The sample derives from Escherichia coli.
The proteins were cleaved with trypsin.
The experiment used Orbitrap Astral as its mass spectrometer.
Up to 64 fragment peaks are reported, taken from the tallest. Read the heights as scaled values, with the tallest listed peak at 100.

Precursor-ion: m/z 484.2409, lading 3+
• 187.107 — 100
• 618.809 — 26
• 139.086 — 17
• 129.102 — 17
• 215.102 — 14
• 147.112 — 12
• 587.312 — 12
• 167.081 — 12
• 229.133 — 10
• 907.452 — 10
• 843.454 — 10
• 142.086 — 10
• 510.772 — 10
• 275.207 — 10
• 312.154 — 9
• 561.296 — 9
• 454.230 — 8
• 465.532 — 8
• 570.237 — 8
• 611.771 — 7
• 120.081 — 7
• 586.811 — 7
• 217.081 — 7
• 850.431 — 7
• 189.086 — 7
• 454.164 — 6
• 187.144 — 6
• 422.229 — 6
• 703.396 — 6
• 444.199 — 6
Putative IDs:
  DVDTLGM[Oxidation]ADIEKK	very strong
Mods: oxidation on M7; Molecular formula: C60H103N15O24S; Precursor mass error: -0.9 ppm; Matched intensity: 69%; Backbone bonds with an ion: 8 of 12; Protein match: Dihydrolipoyllysine-residue succinyltransferase component of 2-oxoglutarate dehydrogenase complex (sucB, P0AFG7); Protein's organism: Escherichia coli; Precursor neutral mass: 1449.701 Da
Fragment matches:
- y(1), 147.11
- y(2), 275.21
- y(6), 703.40
- y(7), 850.43
- y(8), 907.45
- y(8)++, 454.23
- y(9)++, 510.77
- y(10)++, 561.30
- y(11)++, 618.81
- b(2), 215.10
- y(1)-H2O, 129.10
- y(8)-CH4SO, 843.45
- y(8)-CH4SO++, 422.23
- y(11)-CH4SO++, 586.81
- a(2), 187.11
- int DT-CO, 189.09
- int DT, 217.08